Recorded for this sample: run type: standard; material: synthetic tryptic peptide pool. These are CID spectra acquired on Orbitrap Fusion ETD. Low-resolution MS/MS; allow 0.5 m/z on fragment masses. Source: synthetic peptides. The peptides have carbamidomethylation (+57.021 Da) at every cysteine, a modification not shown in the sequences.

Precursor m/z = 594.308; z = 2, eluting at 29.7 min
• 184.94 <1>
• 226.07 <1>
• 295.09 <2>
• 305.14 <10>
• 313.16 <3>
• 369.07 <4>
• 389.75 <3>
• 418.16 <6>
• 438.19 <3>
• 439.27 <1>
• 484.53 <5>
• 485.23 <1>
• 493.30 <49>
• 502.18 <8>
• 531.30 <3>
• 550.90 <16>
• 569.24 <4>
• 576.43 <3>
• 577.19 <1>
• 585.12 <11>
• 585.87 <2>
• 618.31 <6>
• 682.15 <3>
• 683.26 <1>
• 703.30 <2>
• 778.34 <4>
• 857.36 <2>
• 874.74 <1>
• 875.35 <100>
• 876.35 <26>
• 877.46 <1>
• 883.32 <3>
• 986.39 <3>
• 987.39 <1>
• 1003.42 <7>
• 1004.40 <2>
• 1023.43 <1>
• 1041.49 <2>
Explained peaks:
ion	m/z
y3	305.14
y4	418.16
y5	531.30
y6	618.31
y7	778.34
y7++	389.75
y8	875.35
y8++	438.19
y9	1003.42
y9++	502.18
y10++	550.90
b3	313.16
b8	883.32
b10	1041.49
y8-H2O	857.36
y9-NH3	986.39
y9-H2O++	493.30
b3-H2O	295.09
b10-H2O	1023.43
prec-H2O++	585.12
y8 isotope	876.35
y9-NH3 isotope	987.39
y9 isotope	1004.40
Match: SPQPCSLLGTK (confident)
Mods: only the fixed ones
Elemental formula: C50H86N14O17S
Calculated monoisotopic mass: 1186.6016 Da
Intensity explained: 89%
Bonds covered: 9 of 10
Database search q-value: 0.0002
Precursor neutral mass: 1186.601 Da
Residues whose order the peaks leave open: G9-T10